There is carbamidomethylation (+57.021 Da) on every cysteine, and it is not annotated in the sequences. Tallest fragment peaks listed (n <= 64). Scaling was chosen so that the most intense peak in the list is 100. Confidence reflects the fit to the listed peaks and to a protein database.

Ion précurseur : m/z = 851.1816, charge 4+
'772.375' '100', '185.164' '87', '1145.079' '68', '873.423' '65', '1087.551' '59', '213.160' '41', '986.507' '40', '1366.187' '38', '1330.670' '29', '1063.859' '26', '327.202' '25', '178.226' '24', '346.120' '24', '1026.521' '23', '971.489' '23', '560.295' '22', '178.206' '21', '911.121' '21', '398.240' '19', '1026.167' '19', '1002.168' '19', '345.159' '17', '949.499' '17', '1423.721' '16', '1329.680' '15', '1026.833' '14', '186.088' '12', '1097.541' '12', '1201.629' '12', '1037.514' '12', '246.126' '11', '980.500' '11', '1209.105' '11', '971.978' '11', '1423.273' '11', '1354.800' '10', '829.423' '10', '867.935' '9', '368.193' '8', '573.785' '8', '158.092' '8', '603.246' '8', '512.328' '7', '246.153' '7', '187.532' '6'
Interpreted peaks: 158.09 (y(1)-NH3), 185.16 (a(2)), 186.09 (int NA), 213.16 (b(2)), 246.15 (y(2)), 327.20 (b(3)), 345.16 (int ACL), 346.12 (int NAC), 398.24 (b(4)), 560.30 (y(4)), 772.38 (y(6)), 873.42 (y(7)), 911.12 (y(22)+++), 971.49 (y(15)++), 986.51 (y(8)), 1002.17 (y(24)+++), 1063.86 (y(26)+++), 1087.55 (y(9)), 1145.08 (y(18)++), 1201.63 (y(19)++), 1329.68 (y(10)), 1330.67 (y(21)++), 1366.19 (y(22)++)
Proposed peptides:
* LVNACLAEELPHIHAFEQK[+114.0429]TLTPDQWAR (almost certain, 99%)
PTMs: a diglycine remnant of ubiquitin on K19 | Molecular formula: C151H233N43O45S | Error: -0.4 ppm | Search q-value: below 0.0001 | From protein: BolA-like protein 2 (BOLA2, Q9H3K6) | Position in protein: 55-82 | Organism: Homo sapiens | Stretches of unproven order: L1-V2, C5-L6, P11-I13, H14-Q18, P23-D24, Q25-W26, A27-R28

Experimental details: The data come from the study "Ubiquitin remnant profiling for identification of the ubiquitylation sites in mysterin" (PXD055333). Sample source (organism): Homo sapiens. Conditions of this sample: strain: HEK293T; material: cells; genotype: mysterin RING finger mutant (H4014N) overexpression; extract: K-ε-GG ubiquitin remnant peptide enrichment. Digestion enzyme: trypsin. Instrument and fragmentation method: Orbitrap Fusion Lumos, HCD.